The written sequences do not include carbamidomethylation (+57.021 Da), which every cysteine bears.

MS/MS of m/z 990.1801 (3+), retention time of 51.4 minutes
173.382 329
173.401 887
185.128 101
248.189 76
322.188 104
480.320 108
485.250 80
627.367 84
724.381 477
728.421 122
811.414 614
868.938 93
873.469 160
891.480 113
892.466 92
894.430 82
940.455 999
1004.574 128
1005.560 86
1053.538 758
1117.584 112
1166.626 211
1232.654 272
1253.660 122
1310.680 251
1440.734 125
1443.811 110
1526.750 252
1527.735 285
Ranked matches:
* ALVTLETYLNNPISEGSLIESPAAYFR - near certain, 99%
Mods: none
Elemental formula: C135H210N32O43
Bond coverage: 16 of 26
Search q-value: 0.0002
Protein's organism: Ferrimicrobium acidiphilum
Residues whose order the peaks leave open: A1-L2, V3-E6, P12-I13, S14-E15, P22-A24, F26-R27
Peak identities:
173.382 329 ?
173.401 887 ?
185.128 101 b2
248.189 76 ?
322.188 104 y2
480.320 108 b5-H2O
485.250 80 y3
627.367 84 b6
724.381 477 y6
728.421 122 b7
811.414 614 y7
868.938 93 y16++
873.469 160 b8-H2O
891.480 113 b8
892.466 92 ?
894.430 82 ?
940.455 999 y8
1004.574 128 b9
1005.560 86 ?
1053.538 758 y9
1117.584 112 ?
1166.626 211 y10
1232.654 272 b11
1253.660 122 y11
1310.680 251 y12
1440.734 125 y26-NH3++
1443.811 110 ?
1526.750 252 y14
1527.735 285 ?

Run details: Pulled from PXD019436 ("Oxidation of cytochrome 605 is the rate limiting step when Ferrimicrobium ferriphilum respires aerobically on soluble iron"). The sample was sourced from Ferrimicrobium acidiphilum DSM 19497. Sample conditions: run type: fraction series; strain: DSM 19497; material: cells; fraction: basic reverse phase fraction 03. The peptides come from proteins digested with trypsin. MS/MS on Orbitrap Fusion, fragmentation by HCD.